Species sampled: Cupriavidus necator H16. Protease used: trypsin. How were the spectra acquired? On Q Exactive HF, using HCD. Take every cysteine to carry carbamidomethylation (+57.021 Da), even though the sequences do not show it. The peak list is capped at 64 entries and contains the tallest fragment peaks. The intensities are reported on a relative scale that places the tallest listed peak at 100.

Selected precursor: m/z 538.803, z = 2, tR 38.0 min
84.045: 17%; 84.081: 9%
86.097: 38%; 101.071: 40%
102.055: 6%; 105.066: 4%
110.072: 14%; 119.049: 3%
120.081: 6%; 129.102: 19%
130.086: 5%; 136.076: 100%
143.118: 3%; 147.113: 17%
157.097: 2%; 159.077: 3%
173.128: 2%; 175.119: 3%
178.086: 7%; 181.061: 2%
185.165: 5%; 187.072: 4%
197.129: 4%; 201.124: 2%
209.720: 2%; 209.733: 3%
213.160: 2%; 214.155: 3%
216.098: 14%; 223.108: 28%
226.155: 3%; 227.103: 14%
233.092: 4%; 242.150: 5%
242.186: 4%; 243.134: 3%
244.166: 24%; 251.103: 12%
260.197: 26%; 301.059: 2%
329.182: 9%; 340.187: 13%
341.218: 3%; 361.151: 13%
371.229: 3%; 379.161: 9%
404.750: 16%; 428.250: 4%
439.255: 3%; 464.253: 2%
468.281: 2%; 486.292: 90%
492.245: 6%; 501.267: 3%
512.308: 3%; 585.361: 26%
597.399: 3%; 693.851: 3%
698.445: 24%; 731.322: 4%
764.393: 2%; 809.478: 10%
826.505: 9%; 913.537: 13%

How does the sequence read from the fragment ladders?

The 2+ precursor at m/z 538.803 corresponds to a neutral mass of 1075.591 Da.

y ions read from the C-terminal end; the starting point is water plus a proton (19.018):
y1 147.113: +128.095 = K
y2 260.197: +113.084 = L/I
y4 486.292: +226.095 = a gap (could be E + P, in either order)
y5 585.361: +99.069 = V
y6 698.445: +113.084 = L/I
y7 826.505: +128.060 = Q
y8 913.537: +87.032 = S
From the last y ion up to MH+: 163.06 = Y

From a start of one proton (1.007), the b ions read from the N-terminal end:
b2 251.103: +250.096 = a gap (could be S + Y, in either order)
b3 379.161: +128.058 = Q
b4 492.245: +113.084 = L/I

The steps fix YSQLV<gap 226.095>LK, where a mass stands for residues that they leave open. I and L are not distinguished.

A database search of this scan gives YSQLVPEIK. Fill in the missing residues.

- PE: calculated 226.095, observed 226.095
Whole peptide: calculated 1075.591 Da, measured 1075.591.

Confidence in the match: very strong, 99%
Ions assigned: imm. Y 136.076, y4 486.292, imm. Q 101.071, imm. L/I 86.097, a2 223.108, y5 585.361, y2 260.197, y6 698.445, y1-H2O 129.102, imm. E-H2O 84.045, y1 147.113, y7-H2O++ 404.750, SQ internal 216.098, PE internal 227.103, b3-H2O 361.151, y8 913.537, PEI internal 340.187, b2 251.103, y7-NH3 809.478, b3 379.161, SQL internal 329.182, imm. K-NH3 84.081, y7 826.505, imm. E 102.055, b4 492.245, LV-CO internal 185.165, y1-NH3 130.086, QL internal 242.150, SQLV internal 428.250, y2-H2O 242.186, b2-H2O 233.092, VP internal 197.129, QL-CO internal 214.155, EI internal 243.134, QLV internal 341.218, LVPE internal 439.255, y3-H2O 371.229, y4-H2O 468.281, LV internal 213.160, a4 464.253